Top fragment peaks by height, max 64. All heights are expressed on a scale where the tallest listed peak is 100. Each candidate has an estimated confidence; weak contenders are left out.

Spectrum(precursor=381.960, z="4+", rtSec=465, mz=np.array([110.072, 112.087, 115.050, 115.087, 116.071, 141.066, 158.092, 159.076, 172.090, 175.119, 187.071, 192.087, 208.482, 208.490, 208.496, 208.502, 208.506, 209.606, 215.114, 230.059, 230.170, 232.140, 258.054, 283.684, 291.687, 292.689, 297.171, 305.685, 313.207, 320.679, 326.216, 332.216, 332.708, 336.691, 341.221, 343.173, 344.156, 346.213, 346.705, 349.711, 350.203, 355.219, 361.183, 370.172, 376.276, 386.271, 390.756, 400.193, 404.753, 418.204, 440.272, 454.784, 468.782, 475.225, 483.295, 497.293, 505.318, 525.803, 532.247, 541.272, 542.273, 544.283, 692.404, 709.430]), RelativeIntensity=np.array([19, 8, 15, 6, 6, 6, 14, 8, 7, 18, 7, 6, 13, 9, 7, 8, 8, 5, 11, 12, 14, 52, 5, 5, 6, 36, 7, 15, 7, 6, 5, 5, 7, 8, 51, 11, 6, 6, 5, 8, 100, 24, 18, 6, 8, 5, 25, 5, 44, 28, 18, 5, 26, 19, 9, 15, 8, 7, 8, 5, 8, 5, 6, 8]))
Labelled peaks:
  175.119 y1 +R
  232.140 y2 +G
  361.183 y3 +E
  418.204 y4 +G
  209.606 y4^2
  475.225 y5 +G
  532.247 y6 +G
  386.271 b1 +[TMT6plex]-R
  305.685 b3^2 +HS
  709.430 b4 +V
  355.219 b4^2
  404.753 b5^2 +V
  440.272 b6^2 +A
  468.782 b7^2 +G
  497.293 b8^2 +G
  525.803 b9^2 +G
  158.092 y1-NH3
  215.114 y2-NH3
  343.173 y3-H2O
  344.156 y3-NH3
  172.090 y3-H2O^2
  400.193 y4-H2O
  505.318 b2-H2O
  297.171 b3-NH3^2
  692.404 b4-NH3
  346.213 b4-H2O^2
  346.705 b4-NH3^2
  115.050 internal-GG
  159.076 internal-GE-CO
  187.071 internal-GE
  110.072 imm(H)
  112.087 imm(R-NH3)
  230.170 tag ion
What it could be:
- [TMT6plex]-RHSVVAGGGGGEGR 0.99
Formula: C59[13C]4H106N23[15N]O20 | Calculated monoisotopic mass: 1523.8120 Da | Share of listed intensity explained: 54% | Bonds covered: 12 of 13 | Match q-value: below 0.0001 | Organism: Homo sapiens | Residues the ladder does not order: H2-S3

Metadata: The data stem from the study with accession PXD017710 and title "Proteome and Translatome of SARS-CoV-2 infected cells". The material is from Homo sapiens. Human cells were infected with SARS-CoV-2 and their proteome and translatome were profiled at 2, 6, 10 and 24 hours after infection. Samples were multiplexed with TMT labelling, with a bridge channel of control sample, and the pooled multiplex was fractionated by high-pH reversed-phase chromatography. Protein cleavage by trypsin. The measurements used Q Exactive HF as the mass spectrometer and HCD for fragmentation.